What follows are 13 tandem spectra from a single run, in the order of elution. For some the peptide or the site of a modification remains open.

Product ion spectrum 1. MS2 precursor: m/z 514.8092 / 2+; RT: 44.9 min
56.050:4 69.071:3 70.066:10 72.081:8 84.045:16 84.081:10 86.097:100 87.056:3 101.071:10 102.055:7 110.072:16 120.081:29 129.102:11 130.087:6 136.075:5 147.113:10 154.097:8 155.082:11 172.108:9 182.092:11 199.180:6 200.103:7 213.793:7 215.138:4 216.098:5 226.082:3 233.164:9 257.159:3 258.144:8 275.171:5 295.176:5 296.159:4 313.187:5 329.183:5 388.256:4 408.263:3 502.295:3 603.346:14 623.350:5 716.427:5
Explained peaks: y1 147.113; y3 388.256; y5 502.295; y7 716.427; b3 313.187; y1-H2O 129.102; y1-NH3 130.087; b3-H2O 295.176; b3-NH3 296.159; b7-H2O 623.350; internal TLGG 329.183; Imm-Q-NH3 84.045; Imm-K-NH3 84.081; Imm-L/I 86.097; Imm-Q 101.071
Putative IDs:
1. ALQTLGGQLK | uncertain, 50%
2. ALQLTGGQLK | outside chance, 25%
3. ALQTLGGLQK | outside chance, 10%
The peaks leave doubt about the order of one residue pair.

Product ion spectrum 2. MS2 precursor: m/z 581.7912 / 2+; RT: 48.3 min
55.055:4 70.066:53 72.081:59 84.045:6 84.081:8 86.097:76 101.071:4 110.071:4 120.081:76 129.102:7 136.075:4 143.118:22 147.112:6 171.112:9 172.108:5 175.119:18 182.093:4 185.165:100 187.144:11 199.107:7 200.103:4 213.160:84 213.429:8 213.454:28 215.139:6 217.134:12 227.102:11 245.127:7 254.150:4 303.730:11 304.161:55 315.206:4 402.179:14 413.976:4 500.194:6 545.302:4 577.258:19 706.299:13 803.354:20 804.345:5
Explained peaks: y1 175.119; y2 304.161; y5 577.258; y6 706.299; y7 803.354; y7 2+ 402.179; b2 213.160; a2 185.165; internal PE-CO 199.107; internal FP-CO 217.134; internal PE 227.102; internal FP 245.127; Imm-P 70.066; Imm-V 72.081; Imm-E-H2O 84.045; Imm-L/I 86.097; Imm-F 120.081
Putative IDs:
1. LVFPEGTDER | secure, 99%

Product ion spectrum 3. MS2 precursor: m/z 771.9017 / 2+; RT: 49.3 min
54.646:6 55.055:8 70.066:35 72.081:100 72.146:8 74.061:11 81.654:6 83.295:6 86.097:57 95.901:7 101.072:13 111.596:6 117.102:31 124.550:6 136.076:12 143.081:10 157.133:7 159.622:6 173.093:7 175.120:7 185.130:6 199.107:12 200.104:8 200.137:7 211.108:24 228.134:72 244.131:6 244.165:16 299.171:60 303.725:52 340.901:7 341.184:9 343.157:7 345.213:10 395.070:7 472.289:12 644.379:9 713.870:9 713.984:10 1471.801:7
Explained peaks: y2 244.165; y3 345.213; b2 228.134; b3 299.171; y13-NH3 2+ 713.870; b2-NH3 211.108; a2 200.137; internal AI-CO 157.133; internal AI 185.130; internal TP 199.107; internal QA 200.104; Imm-P 70.066; Imm-V 72.081; Imm-T 74.061; Imm-L/I 86.097; Imm-Q 101.072
Putative IDs:
1. VQAINEVSLEDTPK | probable, 90%

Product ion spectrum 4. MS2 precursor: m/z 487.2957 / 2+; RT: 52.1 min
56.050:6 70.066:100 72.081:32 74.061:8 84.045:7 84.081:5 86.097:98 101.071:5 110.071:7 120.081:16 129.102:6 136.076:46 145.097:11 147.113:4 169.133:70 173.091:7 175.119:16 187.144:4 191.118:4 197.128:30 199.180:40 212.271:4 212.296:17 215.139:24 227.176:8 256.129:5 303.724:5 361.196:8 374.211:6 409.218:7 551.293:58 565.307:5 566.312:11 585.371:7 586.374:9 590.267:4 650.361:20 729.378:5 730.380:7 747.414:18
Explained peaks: y1 175.119; y5 551.293; y6 650.361; y7 747.414; y7 2+ 374.211; b2 227.176; y7-NH3 730.380; a2 199.180; internal PV-CO 169.133; internal PV 197.128; Imm-P 70.066; Imm-V 72.081; Imm-L/I 86.097; Imm-Y 136.076
Putative IDs:
1. LLPVGGYVR | secure, 99%

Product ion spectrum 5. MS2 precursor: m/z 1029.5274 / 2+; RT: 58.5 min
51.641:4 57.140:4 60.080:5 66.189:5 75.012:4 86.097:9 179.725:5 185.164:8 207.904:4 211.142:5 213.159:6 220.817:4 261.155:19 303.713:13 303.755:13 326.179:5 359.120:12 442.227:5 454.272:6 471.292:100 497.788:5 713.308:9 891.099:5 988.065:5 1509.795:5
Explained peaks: y2 261.155; y4 471.292; b2 213.159; b4 442.227; y4-NH3 454.272; a2 185.164; internal PL 211.142; internal NDE 359.120; Imm-L/I 86.097
Putative IDs:
1. IVNDELTALM[Oxidation]GDEAVPLNK | uncertain, 60%
2. something unlisted | uncertain, 40%

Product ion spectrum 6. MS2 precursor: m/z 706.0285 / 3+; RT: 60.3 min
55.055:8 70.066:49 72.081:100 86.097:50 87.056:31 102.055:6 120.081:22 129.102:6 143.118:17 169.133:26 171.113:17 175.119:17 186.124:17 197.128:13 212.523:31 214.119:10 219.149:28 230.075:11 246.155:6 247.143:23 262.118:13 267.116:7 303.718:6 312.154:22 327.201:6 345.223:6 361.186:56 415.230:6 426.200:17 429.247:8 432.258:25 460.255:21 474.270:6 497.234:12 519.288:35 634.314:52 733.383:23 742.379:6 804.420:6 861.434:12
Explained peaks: y1 175.119; y2 246.155; y3 345.223; y4 432.258; y5 519.288; y6 634.314; y7 733.383; y8 804.420; y9 861.434; b2 247.143; b3 361.186; b4 460.255; y4-NH3 415.230; b7-NH3 742.379; a2 219.149; internal LG-CO 143.118; internal PV-CO 169.133; internal LG 171.113; internal NV-CO 186.124; internal PV 197.128; internal NV 214.119; internal DN 230.075; internal FN 262.118; internal PVD 312.154; internal NVL 327.201; internal PVDN 426.200; internal FNVL 474.270; internal PVDNA 497.234; Imm-P 70.066; Imm-V 72.081; Imm-L/I 86.097; Imm-N 87.056; Imm-E 102.055; Imm-F 120.081
Putative IDs:
1. VFNVLGEPVDNAGAVDSSVAR | secure, 99%

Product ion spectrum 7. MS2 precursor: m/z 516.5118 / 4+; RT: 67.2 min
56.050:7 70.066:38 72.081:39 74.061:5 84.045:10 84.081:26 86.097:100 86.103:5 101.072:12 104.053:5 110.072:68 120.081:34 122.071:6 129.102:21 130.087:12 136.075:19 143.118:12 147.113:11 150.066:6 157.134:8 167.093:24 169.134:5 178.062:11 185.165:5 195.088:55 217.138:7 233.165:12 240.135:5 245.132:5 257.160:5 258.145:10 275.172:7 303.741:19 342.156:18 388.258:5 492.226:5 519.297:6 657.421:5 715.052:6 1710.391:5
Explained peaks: y1 147.113; y1 2+ 74.061; y2 275.172; y3 388.258; y4 519.297; b2 195.088; b3 342.156; y1-H2O 129.102; y1-NH3 130.087; y2-H2O 257.160; y2-NH3 258.145; a2 167.093; internal IM-CO 217.138; internal IM 245.132; Imm-P 70.066; Imm-E-H2O 84.045; Imm-K-NH3 84.081; Imm-L/I 86.097; Imm-Q 101.072; Imm-M 104.053; Imm-H 110.072; Imm-F 120.081; Imm-Y 136.075
Putative IDs:
1. GHFLAGYGHPEAGHIMIQK | probable, 90%

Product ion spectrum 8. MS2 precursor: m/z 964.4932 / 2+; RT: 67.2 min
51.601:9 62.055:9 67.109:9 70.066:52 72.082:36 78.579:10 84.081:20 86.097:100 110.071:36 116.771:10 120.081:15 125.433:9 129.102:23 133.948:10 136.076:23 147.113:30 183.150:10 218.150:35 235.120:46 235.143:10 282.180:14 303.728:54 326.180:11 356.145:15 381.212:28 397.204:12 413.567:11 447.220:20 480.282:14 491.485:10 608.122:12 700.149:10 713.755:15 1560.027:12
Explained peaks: y1 147.113; y2 218.150; y3 381.212; y4 480.282; b2 235.120; y1-H2O 129.102; internal PAI 282.180; internal PEE 356.145; internal DALF 447.220; Imm-P 70.066; Imm-V 72.082; Imm-K-NH3 84.081; Imm-L/I 86.097; Imm-H 110.071; Imm-F 120.081; Imm-Y 136.076
Putative IDs:
1. HPEEIDALFDPAIVYAK | probable, 90%

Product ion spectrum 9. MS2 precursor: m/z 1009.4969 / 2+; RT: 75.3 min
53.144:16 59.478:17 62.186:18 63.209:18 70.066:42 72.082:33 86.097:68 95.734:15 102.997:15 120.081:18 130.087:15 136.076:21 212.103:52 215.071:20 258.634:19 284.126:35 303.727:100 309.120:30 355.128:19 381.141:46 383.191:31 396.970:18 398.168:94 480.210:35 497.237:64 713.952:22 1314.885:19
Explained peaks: b2 212.103; b4 398.168; b5 497.237; y1-NH3 130.087; b3-H2O 309.120; b4-NH3 381.141; b5-NH3 480.210; internal PDA 284.126; internal PDAV 383.191; Imm-P 70.066; Imm-V 72.082; Imm-L/I 86.097; Imm-F 120.081
Putative IDs:
1. NPDAVIWQADAIVDEFSK | uncertain, 60%
2. something unlisted | uncertain, 40%

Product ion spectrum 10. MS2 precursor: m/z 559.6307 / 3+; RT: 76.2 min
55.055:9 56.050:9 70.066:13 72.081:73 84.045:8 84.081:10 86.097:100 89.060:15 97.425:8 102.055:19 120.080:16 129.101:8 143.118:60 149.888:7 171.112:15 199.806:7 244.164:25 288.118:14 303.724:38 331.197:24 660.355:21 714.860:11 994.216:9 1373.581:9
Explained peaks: y2 244.164; y3 331.197; y6 660.355; b2 171.112; y1-H2O 129.101; a2 143.118; internal TAD 288.118; Imm-P 70.066; Imm-V 72.081; Imm-E-H2O 84.045; Imm-K-NH3 84.081; Imm-L/I 86.097; Imm-E 102.055; Imm-F 120.080
Putative IDs:
1. GLTADFIEAVSEISPK | probable, 90%

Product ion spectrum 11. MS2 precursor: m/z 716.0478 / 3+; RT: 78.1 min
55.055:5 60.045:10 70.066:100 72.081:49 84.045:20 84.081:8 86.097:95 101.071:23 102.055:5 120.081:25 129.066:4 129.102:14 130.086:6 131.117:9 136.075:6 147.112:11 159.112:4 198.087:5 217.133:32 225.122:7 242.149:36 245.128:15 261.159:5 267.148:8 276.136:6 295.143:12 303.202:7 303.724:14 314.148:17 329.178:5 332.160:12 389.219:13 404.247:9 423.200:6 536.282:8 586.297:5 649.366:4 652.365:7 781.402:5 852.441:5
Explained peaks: y1 147.112; y3 303.202; y4 404.247; y6 652.365; y7 781.402; y8 852.441; b2 242.149; b3 389.219; b4 536.282; b5 649.366; y1-H2O 129.102; y1-NH3 130.086; b2-NH3 225.122; internal PF-CO 217.133; internal PF 245.128; internal FL 261.159; internal FF-CO 267.148; internal FF 295.143; internal PFS-H2O 314.148; internal LSQ 329.178; internal PFS 332.160; internal QFF 423.200; Imm-S 60.045; Imm-P 70.066; Imm-V 72.081; Imm-E-H2O 84.045; Imm-K-NH3 84.081; Imm-L/I 86.097; Imm-Q 101.071; Imm-E 102.055; Imm-F 120.081
Putative IDs:
1. IQFFLSQPFSVAETFTGVK | secure, 99%

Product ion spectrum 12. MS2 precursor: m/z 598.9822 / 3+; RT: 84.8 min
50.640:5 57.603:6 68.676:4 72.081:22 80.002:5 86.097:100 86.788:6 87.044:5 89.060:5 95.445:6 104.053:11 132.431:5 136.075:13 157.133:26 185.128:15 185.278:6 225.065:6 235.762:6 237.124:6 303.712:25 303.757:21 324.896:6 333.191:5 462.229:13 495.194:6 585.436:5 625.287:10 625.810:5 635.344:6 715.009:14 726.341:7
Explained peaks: y3 333.191; y4 462.229; y5 625.287; y6 726.341; b2 185.128; a2 157.133; Imm-V 72.081; Imm-L/I 86.097; Imm-M 104.053; Imm-Y 136.075
Putative IDs:
1. ALVDELAMLLTYEASR | probable, 90%

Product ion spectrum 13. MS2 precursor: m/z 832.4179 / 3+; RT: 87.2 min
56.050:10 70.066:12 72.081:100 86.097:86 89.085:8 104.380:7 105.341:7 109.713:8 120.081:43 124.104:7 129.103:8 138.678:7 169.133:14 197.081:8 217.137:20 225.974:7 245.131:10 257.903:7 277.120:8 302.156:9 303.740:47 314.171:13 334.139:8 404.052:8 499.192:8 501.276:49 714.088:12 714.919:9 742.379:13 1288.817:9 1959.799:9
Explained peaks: y4 501.276; b2 245.131; b3 302.156; y7-CH4SO 742.379; a2 217.137; internal FE 277.120; internal VVD 314.171; internal DAF 334.139; Imm-P 70.066; Imm-V 72.081; Imm-L/I 86.097; Imm-F 120.081
Putative IDs:
1. IMGMVDGVLLVVDAFEGTM[Oxidation]PQTR | uncertain, 40%
2. IMGM[Oxidation]VDGVLLVVDAFEGTMPQTR | outside chance, 15%
3. something unlisted | uncertain, 45%
The peaks do not settle the modification site.

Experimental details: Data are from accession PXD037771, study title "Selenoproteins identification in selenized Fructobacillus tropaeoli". The sample under study is from Fructobacillus tropaeoli. Experimental condition: strain: CRL 2034; material: cell-free extract; medium: MRSf; time: 24 h growth; extract: size-exclusion chromatography selenium peak fraction, trypsin digest. Proteins were digested with trypsin. The peptide ions were fragmented by HCD; the mass spectrometer was Q Exactive HF.